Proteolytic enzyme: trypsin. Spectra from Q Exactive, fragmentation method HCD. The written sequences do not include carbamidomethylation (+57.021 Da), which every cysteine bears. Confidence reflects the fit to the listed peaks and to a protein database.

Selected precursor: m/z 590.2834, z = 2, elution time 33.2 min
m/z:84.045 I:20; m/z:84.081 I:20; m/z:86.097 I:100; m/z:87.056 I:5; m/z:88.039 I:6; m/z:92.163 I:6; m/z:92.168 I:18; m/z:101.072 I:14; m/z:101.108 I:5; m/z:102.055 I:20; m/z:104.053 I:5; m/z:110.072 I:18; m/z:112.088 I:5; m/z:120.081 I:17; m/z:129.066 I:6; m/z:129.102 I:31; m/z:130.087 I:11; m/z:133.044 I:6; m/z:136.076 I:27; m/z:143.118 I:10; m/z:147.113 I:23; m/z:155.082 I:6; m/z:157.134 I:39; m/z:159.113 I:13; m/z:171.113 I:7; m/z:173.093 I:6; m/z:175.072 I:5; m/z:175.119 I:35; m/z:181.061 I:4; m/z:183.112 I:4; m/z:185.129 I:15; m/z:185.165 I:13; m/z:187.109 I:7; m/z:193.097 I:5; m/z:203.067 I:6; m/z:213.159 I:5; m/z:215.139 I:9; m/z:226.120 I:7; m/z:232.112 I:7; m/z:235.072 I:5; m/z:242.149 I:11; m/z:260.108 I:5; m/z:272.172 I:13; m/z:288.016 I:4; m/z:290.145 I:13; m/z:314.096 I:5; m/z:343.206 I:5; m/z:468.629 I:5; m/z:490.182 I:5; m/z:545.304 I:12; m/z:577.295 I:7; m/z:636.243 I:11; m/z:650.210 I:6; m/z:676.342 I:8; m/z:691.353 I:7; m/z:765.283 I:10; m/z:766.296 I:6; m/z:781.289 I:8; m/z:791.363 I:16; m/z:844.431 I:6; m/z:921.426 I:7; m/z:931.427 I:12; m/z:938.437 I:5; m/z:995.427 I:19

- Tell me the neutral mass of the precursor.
  That works out to 1178.552 Da: (m/z − 1.00728) × 2.

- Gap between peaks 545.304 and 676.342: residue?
  A gap of 131.038 fits methionine (M), residue mass 131.040.

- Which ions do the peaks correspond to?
  175.119 -> y1 +R, 272.172 -> y2 +P, 343.206 -> y3 +A, 545.304 -> y5 +TT, 676.342 -> y6 +M, 791.363 -> y7 +D, 995.427 -> y9 +GM[Oxidation], 185.129 -> b2 +AL, 242.149 -> b3 +G, 931.427 -> y9-CH4SO, 157.134 -> a2, 86.097 -> imm. L/I, 88.039 -> imm. D, 104.053 -> imm. M, 112.088 -> imm. R-NH3

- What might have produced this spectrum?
  ALGM[Oxidation]DMTTAPR, 0.99

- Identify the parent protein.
  Protein bassoon (Bsn, O88737), residues 222 to 232.

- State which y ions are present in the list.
  y1, y2, y3, y5, y6, y7 and y9.